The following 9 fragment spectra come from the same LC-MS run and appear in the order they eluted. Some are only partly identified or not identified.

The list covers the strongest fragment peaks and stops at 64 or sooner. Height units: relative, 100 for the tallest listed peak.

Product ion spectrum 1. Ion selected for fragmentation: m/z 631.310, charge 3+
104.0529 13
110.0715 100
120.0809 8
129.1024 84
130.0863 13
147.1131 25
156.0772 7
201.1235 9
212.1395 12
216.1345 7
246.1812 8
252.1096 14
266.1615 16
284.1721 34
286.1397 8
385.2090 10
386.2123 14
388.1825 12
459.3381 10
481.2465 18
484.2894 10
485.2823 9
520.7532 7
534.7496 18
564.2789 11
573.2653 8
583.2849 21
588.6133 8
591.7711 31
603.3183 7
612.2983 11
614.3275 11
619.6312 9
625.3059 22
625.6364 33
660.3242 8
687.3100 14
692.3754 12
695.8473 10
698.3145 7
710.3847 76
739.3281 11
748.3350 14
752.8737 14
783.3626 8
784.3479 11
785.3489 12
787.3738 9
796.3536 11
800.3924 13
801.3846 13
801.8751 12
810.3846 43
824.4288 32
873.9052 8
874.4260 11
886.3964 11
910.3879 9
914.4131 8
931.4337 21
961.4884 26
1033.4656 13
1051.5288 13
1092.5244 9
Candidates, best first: {"GSKDNANLMHNPESIHK": "99%"}
Modifications: none; Elemental formula: C78H126N26O27S; Theoretical neutral mass: 1890.9006 Da; Matched intensity: 76%; Bonds covered: 15 of 16; Order not shown by the fragments: P12-E13
Labelled peaks: 104.05 [immonium M], 110.07 [immonium H], 129.10 [y1-H2O], 130.09 [y1-NH3], 147.11 [y1], 201.12 [int. SI], 216.13 [int. SK], 252.11 [int. HN], 266.16 [y2-H2O], 284.17 [y2], 388.18 [b4], 481.25 [y8^2+], 484.29 [y4], 534.75 [b10^2+], 564.28 [int. PESIH], 573.27 [b6], 591.77 [b11^2+], 612.30 [y16^3+], 625.31 [precursor-H2O^3+], 625.64 [precursor-NH3^3+], 687.31 [b7], 692.38 [y6-H2O], 695.85 [y12^2+], 710.38 [y6], 739.33 [b14-H2O^2+], 748.34 [b14^2+], 752.87 [y13^2+], 783.36 [b8-NH3], 800.39 [b8], 801.38 [y14-H2O^2+], 801.88 [y14-NH3^2+], 810.38 [y14^2+], 824.43 [y7], 874.43 [y15^2+], 914.41 [b9-NH3], 931.43 [b9], 961.49 [y8], 1092.52 [y9]

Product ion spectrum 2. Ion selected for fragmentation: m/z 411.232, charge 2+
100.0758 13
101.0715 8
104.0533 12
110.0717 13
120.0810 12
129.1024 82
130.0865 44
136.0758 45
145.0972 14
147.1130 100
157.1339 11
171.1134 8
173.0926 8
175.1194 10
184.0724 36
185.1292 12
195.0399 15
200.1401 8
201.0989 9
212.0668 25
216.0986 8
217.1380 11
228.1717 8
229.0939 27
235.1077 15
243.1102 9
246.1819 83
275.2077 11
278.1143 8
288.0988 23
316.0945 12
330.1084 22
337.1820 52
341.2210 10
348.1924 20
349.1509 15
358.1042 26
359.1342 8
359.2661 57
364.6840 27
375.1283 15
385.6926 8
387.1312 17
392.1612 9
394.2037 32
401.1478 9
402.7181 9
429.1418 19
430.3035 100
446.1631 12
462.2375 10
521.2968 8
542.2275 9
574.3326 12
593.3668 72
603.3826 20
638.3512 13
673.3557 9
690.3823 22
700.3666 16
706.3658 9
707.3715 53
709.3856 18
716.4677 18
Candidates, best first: {"NNYAIVK": "99%"}
Modifications: none; Elemental formula: C37H60N10O11; Theoretical neutral mass: 820.4443 Da; Matched intensity: 55%; Bonds covered: 5 of 6; Order not shown by the fragments: none
Labelled peaks: 129.10 [y1-H2O], 130.09 [y1-NH3], 136.08 [immonium Y], 147.11 [y1], 157.13 [int. AI-CO], 185.13 [int. AI], 201.10 [a2], 212.07 [b2-NH3], 228.17 [y2-H2O], 229.09 [b2], 235.11 [int. YA], 246.18 [y2], 278.11 [int. NY], 348.19 [int. YAI], 349.15 [int. NYA], 359.27 [y3], 375.13 [b3-NH3], 392.16 [b3], 402.72 [precursor-NH3^2+], 430.30 [y4], 462.24 [int. NYAI], 593.37 [y5], 690.38 [y6-NH3]

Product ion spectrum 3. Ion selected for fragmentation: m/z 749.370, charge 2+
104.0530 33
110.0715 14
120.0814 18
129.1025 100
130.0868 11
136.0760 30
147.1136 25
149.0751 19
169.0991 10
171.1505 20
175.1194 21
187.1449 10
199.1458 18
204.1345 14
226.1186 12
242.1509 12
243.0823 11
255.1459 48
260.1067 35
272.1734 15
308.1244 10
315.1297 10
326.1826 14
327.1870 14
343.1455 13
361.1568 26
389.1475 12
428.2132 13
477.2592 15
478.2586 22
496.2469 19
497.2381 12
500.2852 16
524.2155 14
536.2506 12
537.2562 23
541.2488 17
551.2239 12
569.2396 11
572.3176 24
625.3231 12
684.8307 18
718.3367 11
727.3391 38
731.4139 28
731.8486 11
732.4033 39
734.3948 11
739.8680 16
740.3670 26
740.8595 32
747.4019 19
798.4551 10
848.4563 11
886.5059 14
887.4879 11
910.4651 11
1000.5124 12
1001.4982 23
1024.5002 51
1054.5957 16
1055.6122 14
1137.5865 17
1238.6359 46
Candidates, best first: {"MQTINYDIEDKK": "99%"}
Modifications: none; Elemental formula: C64H104N16O23S; Theoretical neutral mass: 1496.7181 Da; Matched intensity: 38%; Bonds covered: 6 of 11; Order not shown by the fragments: M1-Q2, D7-K11
Labelled peaks: 104.05 [immonium M], 129.10 [y1-H2O], 130.09 [y1-NH3], 136.08 [immonium Y], 147.11 [y1], 243.08 [b2-NH3], 260.11 [b2], 343.15 [b3-H2O], 361.16 [b3], 740.37 [precursor-H2O^2+], 740.86 [precursor-NH3^2+], 747.40 [y6], 910.47 [y7], 1024.50 [y8], 1137.59 [y9], 1238.64 [y10]

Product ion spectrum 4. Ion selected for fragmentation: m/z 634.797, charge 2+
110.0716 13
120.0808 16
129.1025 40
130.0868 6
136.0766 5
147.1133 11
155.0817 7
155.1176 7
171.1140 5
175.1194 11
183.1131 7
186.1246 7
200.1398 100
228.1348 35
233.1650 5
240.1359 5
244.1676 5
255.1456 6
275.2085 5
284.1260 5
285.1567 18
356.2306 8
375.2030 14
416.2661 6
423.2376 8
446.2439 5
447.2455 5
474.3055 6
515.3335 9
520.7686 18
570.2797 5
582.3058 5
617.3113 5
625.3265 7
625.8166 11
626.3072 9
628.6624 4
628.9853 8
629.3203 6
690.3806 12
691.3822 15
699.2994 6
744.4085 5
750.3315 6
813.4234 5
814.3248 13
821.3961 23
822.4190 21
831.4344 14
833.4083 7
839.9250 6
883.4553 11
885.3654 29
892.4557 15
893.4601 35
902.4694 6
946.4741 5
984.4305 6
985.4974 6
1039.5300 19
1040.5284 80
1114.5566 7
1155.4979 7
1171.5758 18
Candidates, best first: {"LGNVADEEM(+15.99)FK": "90%"}
Modifications: oxidation on M9; Elemental formula: C54H85N13O20S; Theoretical neutral mass: 1267.5755 Da; Matched intensity: 20%; Bonds covered: 7 of 10; Order not shown by the fragments: E7-F10
Labelled peaks: 120.08 [immonium F], 129.10 [y1-H2O], 130.09 [y1-NH3], 147.11 [y1], 171.11 [b2], 285.16 [b3], 570.28 [b6], 699.30 [y5], 750.33 [y6-CH4SO], 814.32 [y6], 885.37 [y7], 984.43 [y8], 1155.50 [y10]
Likely also present: NIFAMSEAQKK (2+), giving 228.13 [b2], 275.21 [y2], 375.20 [b3], 474.31 [y4], 690.38 [y6], 892.46 [y8], 1039.53 [y9]

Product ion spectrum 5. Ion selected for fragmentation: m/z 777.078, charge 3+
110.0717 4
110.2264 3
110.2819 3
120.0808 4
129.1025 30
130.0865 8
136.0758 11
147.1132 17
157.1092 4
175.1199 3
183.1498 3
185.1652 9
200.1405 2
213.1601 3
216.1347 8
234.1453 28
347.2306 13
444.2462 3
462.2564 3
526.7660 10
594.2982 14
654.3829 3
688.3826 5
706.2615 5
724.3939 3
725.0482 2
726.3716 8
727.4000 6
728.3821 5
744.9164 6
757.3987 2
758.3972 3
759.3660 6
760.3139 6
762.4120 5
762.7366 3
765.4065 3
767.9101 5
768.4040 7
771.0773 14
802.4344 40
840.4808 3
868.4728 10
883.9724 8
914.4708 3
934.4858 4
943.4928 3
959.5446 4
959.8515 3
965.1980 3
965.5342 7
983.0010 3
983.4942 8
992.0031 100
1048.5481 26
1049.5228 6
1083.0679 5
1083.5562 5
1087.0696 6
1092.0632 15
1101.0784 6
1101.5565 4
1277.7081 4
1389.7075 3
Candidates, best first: {"RPPQDSTNRPLLLDYTDISK": "99%"}
Modifications: none; Elemental formula: C101H165N29O34; Theoretical neutral mass: 2328.2074 Da; Matched intensity: 74%; Bonds covered: 11 of 19; Order not shown by the fragments: P2-D5, S6-R9, P10-L12
Labelled peaks: 129.10 [y1-H2O], 130.09 [y1-NH3], 136.08 [immonium Y], 147.11 [y1], 216.13 [y2-H2O], 234.15 [y2], 347.23 [y3], 444.25 [y4-H2O], 462.26 [y4], 526.77 [b9^2+], 594.30 [b5], 688.38 [b12^2+], 725.05 [y19^3+], 726.37 [y6], 744.92 [b13^2+], 771.08 [precursor-H2O^3+], 802.43 [b14^2+], 868.47 [y15^2+], 883.97 [b15^2+], 934.49 [b16^2+], 983.00 [b17-H2O^2+], 983.49 [b17-NH3^2+], 992.00 [b17^2+], 1048.55 [b18^2+], 1083.07 [b19-H2O^2+], 1083.56 [b19-NH3^2+], 1087.07 [y19^2+], 1092.06 [b19^2+], 1277.71 [y11]

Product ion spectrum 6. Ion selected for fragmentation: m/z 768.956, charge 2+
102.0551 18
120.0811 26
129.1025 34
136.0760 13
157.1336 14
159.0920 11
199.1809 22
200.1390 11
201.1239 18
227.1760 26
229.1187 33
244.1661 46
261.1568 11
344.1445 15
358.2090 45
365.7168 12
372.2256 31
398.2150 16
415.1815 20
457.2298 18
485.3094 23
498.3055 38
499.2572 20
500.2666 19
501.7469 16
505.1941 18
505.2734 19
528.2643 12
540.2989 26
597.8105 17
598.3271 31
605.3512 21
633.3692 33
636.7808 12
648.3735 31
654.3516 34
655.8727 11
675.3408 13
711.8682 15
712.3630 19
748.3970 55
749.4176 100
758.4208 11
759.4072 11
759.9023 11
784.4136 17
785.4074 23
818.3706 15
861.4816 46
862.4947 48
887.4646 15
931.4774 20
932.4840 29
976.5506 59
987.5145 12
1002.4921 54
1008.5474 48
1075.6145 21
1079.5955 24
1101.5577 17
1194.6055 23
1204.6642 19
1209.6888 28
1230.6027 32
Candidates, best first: {"LLTPDNVVITIPNK": "90%"}
Modifications: none; Elemental formula: C70H121N17O21; Theoretical neutral mass: 1535.8923 Da; Matched intensity: 16%; Bonds covered: 6 of 13; Order not shown by the fragments: P4-D5, V7-I11, N13-K14
Labelled peaks: 129.10 [y1-H2O], 199.18 [a2], 227.18 [b2], 261.16 [y2], 358.21 [y3], 540.30 [b5], 605.35 [y11^2+], 654.35 [b6], 655.87 [y12^2+], 1209.69 [y11]
Likely also present: ALKANPYEDVEVNITYIGAPK (3+), giving 244.17 [y2], 372.23 [y4], 485.31 [y5], 498.31 [b5], 648.37 [y6], 749.42 [y7], 758.42 [b7], 887.46 [b8], 976.55 [y9], 1002.49 [b9], 1075.61 [y10], 1101.56 [b10], 1204.66 [y11], 1230.60 [b11]

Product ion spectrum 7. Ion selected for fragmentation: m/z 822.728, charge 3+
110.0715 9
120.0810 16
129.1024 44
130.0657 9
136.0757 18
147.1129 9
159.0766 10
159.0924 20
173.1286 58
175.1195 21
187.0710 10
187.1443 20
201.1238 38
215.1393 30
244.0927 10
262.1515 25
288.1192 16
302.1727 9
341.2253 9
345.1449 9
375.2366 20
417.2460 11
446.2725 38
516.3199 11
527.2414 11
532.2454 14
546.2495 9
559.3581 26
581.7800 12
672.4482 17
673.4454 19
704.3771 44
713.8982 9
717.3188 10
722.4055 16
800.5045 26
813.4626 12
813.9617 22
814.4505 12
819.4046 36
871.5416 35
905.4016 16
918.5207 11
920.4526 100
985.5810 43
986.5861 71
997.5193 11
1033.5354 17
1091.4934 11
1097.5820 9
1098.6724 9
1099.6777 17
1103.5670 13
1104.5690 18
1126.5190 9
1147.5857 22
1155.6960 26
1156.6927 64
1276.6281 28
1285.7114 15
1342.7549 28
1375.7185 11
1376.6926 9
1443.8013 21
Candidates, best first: {"ITDANKDM(+15.99)WVENITDGMVIER": "99%"}
Modifications: oxidation on M8; Elemental formula: C104H168N28O37S2; Theoretical neutral mass: 2465.1567 Da; Matched intensity: 32%; Bonds covered: 12 of 20; Order not shown by the fragments: I1-T2, D3-M8, G16-M17, I19-E20
Labelled peaks: 159.09 [immonium W], 175.12 [y1], 187.14 [a2], 215.14 [b2], 288.12 [int. TDA], 302.17 [a3], 417.25 [y3], 516.32 [y4], 546.25 [b9^2+], 704.38 [y6], 717.32 [b12^2+], 819.40 [y7], 905.40 [b8], 920.45 [y8], 1033.54 [y9], 1091.49 [b9], 1126.52 [y19^2+], 1147.59 [y10], 1276.63 [y11]
Likely also present: SITGEGLNAQILALSR (2+), giving 201.12 [b2], 262.15 [y2], 375.24 [y3], 446.27 [y4], 559.36 [y5], 800.50 [y7], 871.54 [y8], 985.58 [y9], 1098.67 [y10]

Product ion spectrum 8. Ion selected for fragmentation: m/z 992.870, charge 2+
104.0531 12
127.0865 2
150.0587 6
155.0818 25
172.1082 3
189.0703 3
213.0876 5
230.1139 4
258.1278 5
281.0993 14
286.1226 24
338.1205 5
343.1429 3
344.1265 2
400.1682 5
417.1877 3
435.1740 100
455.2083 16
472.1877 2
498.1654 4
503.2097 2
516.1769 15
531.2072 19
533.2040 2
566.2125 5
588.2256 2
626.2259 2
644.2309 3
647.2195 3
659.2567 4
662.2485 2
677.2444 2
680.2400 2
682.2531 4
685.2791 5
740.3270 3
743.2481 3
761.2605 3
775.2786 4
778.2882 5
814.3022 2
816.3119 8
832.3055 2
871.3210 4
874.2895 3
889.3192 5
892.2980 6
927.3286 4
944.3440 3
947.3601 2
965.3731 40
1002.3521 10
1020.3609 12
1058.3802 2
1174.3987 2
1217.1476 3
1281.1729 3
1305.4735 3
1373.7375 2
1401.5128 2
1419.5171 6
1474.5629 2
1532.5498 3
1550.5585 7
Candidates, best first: {"GAPDMGDMGGMPGMGGMPGMM": "99%"}
Modifications: none; Elemental formula: C77H125N21O26S7; Theoretical neutral mass: 1983.7150 Da; Matched intensity: 74%; Bonds covered: 12 of 20; Order not shown by the fragments: G1-M5, G6-D7, P12-M14
Labelled peaks: 104.05 [immonium M], 127.09 [int. PG-CO], 150.06 [y1], 155.08 [int. PG], 189.07 [int. MG], 213.09 [int. PD], 281.10 [y2], 286.12 [int. GMP], 338.12 [y3], 343.14 [int. GGMP], 344.13 [int. PDM], 400.17 [int. PGMGG], 435.17 [y4], 472.19 [b5], 516.18 [int. PDMGD], 531.21 [int. PGMGGM], 566.21 [y5], 626.23 [b7-H2O], 644.23 [b7], 647.22 [int. PDMGDM], 775.28 [b8], 832.31 [b9], 889.32 [b10], 965.37 [y10], 1002.35 [b11-H2O], 1020.36 [b11], 1305.47 [b14], 1401.51 [b16-H2O], 1419.52 [b16], 1532.55 [b17-H2O], 1550.56 [b17]

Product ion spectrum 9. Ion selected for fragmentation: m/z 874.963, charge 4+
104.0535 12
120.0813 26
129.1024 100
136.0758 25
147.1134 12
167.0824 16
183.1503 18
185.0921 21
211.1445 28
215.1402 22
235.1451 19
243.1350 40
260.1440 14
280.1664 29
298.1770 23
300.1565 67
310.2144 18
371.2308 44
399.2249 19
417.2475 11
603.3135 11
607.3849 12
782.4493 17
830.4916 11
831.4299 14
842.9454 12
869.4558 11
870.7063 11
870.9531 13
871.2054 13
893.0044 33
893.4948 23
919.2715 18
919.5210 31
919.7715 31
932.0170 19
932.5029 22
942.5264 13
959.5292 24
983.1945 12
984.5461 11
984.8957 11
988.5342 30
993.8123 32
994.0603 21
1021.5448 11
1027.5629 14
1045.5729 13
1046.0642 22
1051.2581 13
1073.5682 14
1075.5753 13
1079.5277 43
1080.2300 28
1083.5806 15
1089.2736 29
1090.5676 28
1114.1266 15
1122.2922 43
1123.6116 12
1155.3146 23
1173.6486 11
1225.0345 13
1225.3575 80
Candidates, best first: {"M(+15.99)KYLVEDEFVNTKVPEIINKMESELGALIK": "60%"}
Labelled peaks: 104.05 [immonium M], 120.08 [immonium F], 129.10 [y1-H2O], 136.08 [immonium Y], 147.11 [y1], 830.49 [y8], 870.71 [precursor-NH3^4+], 870.95 [precursor-NH3^4+ M+1], 871.21 [precursor-NH3^4+ M+2], 893.00 [y16^2+], 942.53 [y17^2+], 959.53 [y9], 1073.57 [y10-NH3], 1090.57 [y10], 1114.13 [y20^2+]

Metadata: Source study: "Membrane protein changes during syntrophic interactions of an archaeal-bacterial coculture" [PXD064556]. Species listed for the study: Nitratidesulfovibrio vulgaris str. Hildenborough and Methanococcus maripaludis S2. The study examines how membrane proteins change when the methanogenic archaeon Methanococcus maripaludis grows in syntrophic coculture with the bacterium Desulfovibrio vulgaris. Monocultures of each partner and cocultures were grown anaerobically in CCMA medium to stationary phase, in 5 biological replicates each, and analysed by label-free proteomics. Peptides were generated by digestion with trypsin. MS instrument: Orbitrap Exploris 480 | fragmentation: HCD.